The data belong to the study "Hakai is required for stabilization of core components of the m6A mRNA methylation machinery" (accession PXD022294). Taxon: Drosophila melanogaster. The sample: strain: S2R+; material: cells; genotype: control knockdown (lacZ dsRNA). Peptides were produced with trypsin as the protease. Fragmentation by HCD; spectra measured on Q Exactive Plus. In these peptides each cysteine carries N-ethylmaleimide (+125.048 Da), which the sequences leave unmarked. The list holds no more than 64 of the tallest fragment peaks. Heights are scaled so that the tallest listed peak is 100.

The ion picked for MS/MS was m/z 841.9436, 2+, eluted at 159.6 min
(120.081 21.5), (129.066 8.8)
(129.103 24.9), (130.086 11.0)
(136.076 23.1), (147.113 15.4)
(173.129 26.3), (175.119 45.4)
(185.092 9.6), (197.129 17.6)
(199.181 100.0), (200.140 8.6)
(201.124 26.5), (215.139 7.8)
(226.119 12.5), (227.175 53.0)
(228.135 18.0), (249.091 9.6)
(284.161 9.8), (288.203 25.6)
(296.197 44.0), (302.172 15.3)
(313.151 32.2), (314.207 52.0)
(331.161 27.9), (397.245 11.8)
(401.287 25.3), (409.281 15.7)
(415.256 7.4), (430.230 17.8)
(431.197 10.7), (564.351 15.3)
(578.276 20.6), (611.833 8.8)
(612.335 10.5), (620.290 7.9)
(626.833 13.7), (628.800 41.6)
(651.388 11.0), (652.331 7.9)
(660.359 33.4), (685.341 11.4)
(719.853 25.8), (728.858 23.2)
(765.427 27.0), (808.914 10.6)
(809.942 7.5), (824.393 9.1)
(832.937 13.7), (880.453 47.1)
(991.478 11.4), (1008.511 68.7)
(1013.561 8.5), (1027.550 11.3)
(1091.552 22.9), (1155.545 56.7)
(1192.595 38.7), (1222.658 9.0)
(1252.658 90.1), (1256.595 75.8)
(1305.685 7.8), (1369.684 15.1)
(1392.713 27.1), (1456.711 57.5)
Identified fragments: 136.076 Y immonium; 173.129 internal-IS-CO; 175.119 y1; 197.129 internal-LT-H2O; 199.181 a2; 201.124 internal-IS; 215.139 internal-LT; 227.175 b2; 249.091 internal-TM[+15.9949]; 284.161 internal-SLT-H2O; 288.203 y2; 296.197 b3-H2O; 302.172 internal-SLT; 314.207 b3; 401.287 y3; 409.281 b4-H2O; 415.256 internal-ISLT; 564.351 y4; 578.276 y9++; 620.290 y10-NH3++; 628.800 y10++; 651.388 y5; 685.341 y11++; 719.853 y12-H2O++; 728.858 y12++; 765.427 y6; 809.942 precursor-CH4SO++; 832.937 precursor-H2O++; 880.453 y7; 991.478 y8-NH3; 1008.511 y8; 1091.552 y9-CH4SO; 1155.545 y9; 1192.595 y10-CH4SO; 1256.595 y10; 1305.685 y11-CH4SO; 1369.684 y11; 1392.713 y12-CH4SO; 1456.711 y12
Likeliest peptide: LISLTM[+15.9949]QDNSYLLR - almost certain, 99%
Calculated mass: 1681.8709 Da
Species: Drosophila melanogaster
Observed mass: 1681.873 Da
Order taken from the database: none
Probably mixed in: TTQVPQYLVEAGFTK, charge 2, m/z 841.44; its peaks: 147.113 y1; 331.161 b3; 430.230 b4; 652.331 y6; 1027.550 y9; 1252.658 y11